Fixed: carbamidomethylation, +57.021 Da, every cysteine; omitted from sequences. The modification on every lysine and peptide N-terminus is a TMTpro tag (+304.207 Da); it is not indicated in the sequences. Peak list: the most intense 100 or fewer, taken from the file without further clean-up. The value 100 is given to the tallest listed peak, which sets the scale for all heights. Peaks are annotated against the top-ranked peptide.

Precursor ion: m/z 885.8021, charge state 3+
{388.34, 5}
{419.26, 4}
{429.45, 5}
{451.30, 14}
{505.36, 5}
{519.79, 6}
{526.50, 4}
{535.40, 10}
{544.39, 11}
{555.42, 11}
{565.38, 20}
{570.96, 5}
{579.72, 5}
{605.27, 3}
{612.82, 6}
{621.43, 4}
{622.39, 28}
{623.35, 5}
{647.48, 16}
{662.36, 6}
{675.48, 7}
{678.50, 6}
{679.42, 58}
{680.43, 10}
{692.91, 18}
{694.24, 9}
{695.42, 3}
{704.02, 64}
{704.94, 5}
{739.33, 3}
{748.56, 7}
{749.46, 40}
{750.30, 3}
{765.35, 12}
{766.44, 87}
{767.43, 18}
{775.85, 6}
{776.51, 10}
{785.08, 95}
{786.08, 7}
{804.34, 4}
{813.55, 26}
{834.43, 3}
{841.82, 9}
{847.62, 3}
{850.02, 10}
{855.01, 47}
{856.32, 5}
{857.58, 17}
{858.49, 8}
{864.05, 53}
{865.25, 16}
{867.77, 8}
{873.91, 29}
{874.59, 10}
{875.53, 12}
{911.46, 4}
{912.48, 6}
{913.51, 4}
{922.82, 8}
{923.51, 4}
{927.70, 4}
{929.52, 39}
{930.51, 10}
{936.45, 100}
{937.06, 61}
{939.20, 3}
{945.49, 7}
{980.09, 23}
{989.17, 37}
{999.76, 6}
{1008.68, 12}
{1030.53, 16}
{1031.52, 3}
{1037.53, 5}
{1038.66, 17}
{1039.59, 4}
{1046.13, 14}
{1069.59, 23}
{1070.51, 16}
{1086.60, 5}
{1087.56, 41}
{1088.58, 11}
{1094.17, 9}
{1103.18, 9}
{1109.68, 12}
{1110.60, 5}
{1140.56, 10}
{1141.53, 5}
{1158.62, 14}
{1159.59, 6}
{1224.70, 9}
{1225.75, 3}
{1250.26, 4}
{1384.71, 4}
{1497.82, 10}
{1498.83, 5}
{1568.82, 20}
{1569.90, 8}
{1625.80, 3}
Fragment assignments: 936.45 [b15-H2O 2+], 785.08 [b12 2+], 766.44 [y5], 679.42 [y4], 864.05 [b14 2+], 855.01 [b14-H2O 2+], 1087.56 [y8], 749.46 [b11 2+], 929.52 [y6], 989.17 [b16 2+], 622.39 [y3], 813.55 [b13 2+], 1069.59 [y8-H2O], 980.09 [b16-H2O 2+], 565.38 [y2], 1568.82 [b12], 692.91 [b10 2+], 767.43 [y5 iso1], 857.58 [b6-H2O], 1038.66 [b7], 647.48 [a4], 1030.53 [y7], 1158.62 [y9], 1046.13 [b18 2+], 451.30 [y1], 765.35 [y12-NH3 2+ or y12-H2O 2+], 1109.68 [b8], 1008.68 [b17-H2O 2+], 875.53 [b6], 1088.58 [y8 iso1], 555.42 [b8 2+], 544.39 [b3-H2O or y8 2+], 930.51 [y6 iso1], 1497.82 [b11], 1140.56 [y9-H2O], 776.51 [b5], 680.43 [y4 iso1], 1094.17 [b19-H2O 2+], 1224.70 [b9], 1103.18 [b19 2+], 1569.90 [b12 iso1], 858.49 [b6-H2O iso1], 675.48 [b4], 945.49 [b15 2+], 912.48 [y6-NH3], 1159.59 [y9 iso1], 662.36 [y4-NH3], 1110.60 [b8 iso1], 505.36 [b2], 623.35 [y3 iso1], 1498.83 [b11 iso1], 1141.53 [y9-H2O iso1], 911.46 [y6-H2O], 1384.71 [b10], 1039.59 [b7 iso1], 913.51 [y6-NH3 iso1], 1031.52 [y7 iso1], 1225.75 [b9 iso1], 1625.80 [b13]
Suggested sequence: SLGLTVYADCLAGTYSGGNK [0.99]
Monoisotopic mass: 2654.3871 Da
Error: -1.0 ppm
Bond coverage: 17 of 19
Protein: Retinal-specific phospholipid-transporting ATPase ABCA4 (ABCA4, P78363)
Residues: 2057-2076
Taxon: Homo sapiens
Residues the ladder does not order: S1-L2, G3-L4

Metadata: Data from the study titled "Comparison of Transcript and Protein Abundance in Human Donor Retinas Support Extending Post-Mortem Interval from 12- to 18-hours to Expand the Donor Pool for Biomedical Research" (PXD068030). The sample analysed here came from Homo sapiens. Sample conditions: material: retina (macular punch inferior to fovea); mixed in multiplex: post-mortem interval 12 h and 18 h, 7 donors; fraction: high pH fraction 32% acetonitrile. The protease here was trypsin. Measured on Orbitrap Eclipse (CID). Fragment masses are of low resolution, good to about 0.5 m/z.